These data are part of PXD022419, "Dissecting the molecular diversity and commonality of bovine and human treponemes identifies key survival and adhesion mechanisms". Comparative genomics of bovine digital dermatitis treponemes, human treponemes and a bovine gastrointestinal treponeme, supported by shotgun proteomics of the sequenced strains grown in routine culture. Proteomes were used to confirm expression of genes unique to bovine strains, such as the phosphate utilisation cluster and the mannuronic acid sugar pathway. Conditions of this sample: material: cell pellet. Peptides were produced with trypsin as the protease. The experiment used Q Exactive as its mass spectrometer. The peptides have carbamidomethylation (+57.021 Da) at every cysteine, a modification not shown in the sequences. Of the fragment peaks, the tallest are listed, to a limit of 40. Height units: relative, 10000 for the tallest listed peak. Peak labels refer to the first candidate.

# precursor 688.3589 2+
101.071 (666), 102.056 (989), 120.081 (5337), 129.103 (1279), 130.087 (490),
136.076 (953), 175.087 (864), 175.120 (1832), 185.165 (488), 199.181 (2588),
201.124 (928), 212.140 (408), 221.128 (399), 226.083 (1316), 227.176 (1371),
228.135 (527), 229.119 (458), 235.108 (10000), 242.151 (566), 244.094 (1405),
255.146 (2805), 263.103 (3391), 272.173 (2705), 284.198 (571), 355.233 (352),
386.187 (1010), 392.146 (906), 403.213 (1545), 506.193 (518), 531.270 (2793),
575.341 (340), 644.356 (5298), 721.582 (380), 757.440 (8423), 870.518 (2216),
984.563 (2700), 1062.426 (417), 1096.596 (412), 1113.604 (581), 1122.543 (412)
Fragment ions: y1 +R (175.120), y2 +P (272.173), y3 +M (403.213), y4 +Q (531.270), y5 +L (644.356), y6 +L (757.440), y7 +I (870.518), y8 +N (984.563), y9 +E (1113.604), b2 +DF (263.103), b3 +E (392.146), b4 +N (506.193), y2-NH3 (255.146), y3-NH3 (386.187), y9-NH3 (1096.596), a2 (235.108), int. IL-CO (199.181), int. EN-H2O (226.083), int. IL (227.176), int. NI (228.135), int. LQ (242.151), int. EN (244.094), int. LLQ (355.233), imm(Q) (101.071), imm(E) (102.056), imm(F) (120.081)
Match: DFENILLQMPR - confident
Modifications: none | Formula: C61H98N16O18S | Monoisotopic mass: 1374.6966 Da | Error: +4.8 ppm | Share of listed intensity explained: 88% | Order taken from the database: D1-F2